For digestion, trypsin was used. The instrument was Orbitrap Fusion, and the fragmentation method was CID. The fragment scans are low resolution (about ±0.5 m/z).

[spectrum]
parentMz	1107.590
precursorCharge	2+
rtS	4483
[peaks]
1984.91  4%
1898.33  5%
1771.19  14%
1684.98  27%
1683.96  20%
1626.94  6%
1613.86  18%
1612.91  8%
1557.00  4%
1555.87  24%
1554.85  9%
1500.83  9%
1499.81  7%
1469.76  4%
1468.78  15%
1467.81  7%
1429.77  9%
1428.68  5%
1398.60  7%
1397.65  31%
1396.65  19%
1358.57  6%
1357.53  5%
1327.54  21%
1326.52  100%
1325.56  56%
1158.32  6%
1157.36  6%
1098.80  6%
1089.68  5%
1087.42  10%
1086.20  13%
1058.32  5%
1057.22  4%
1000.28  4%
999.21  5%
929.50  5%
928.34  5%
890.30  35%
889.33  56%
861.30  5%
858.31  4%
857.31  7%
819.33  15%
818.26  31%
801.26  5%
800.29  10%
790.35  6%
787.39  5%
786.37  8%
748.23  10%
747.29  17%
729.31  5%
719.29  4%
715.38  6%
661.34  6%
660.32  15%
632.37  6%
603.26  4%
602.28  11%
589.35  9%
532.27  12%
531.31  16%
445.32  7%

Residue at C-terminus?
Arginine, written R.

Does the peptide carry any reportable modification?
Yes. Reportable: a TMT 6/10/11-plex tag on the N-terminus.

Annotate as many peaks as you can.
[(889.33, "b9"), (1325.56, "y15"), (890.30, "b9 iso1"), (818.26, "b8"), (1683.96, "b19"), (1396.65, "y16"), (747.29, "b7"), (531.31, "y5"), (819.33, "b8 iso1"), (660.32, "b6"), (1086.20, "y12"), (602.28, "y6"), (748.23, "b7 iso1"), (800.29, "b8-18"), (1554.85, "y18"), (589.35, "b5"), (786.37, "y8"), (1612.91, "b18"), (1467.81, "y17"), (1499.81, "b17"), (445.32, "b3"), (857.31, "y9"), (790.35, "a8"), (715.38, "y7"), (661.34, "b6 iso1"), (632.37, "a6"), (1157.36, "y13"), (928.34, "y10"), (801.26, "b8-18 iso1"), (1357.53, "b15"), (729.31, "b7-18"), (1428.68, "b16"), (861.30, "a9"), (787.39, "y8 iso1"), (719.29, "a7"), (858.31, "y9 iso1"), (603.26, "y6 iso1")]

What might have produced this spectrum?
[TMT6plex]-SGASGASAAPAASAAAALAPSATR (99%)

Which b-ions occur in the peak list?
b3, b5, b6, b7, b8, b9, b15, b16, b17, b18 and b19.

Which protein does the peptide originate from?
Centromere protein V (CENPV, Q7Z7K6), residues 18 to 41.

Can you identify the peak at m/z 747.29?
At m/z 747.29 the ion is b7, which denotes the first 7 residues (SGASGAS), charge 1+.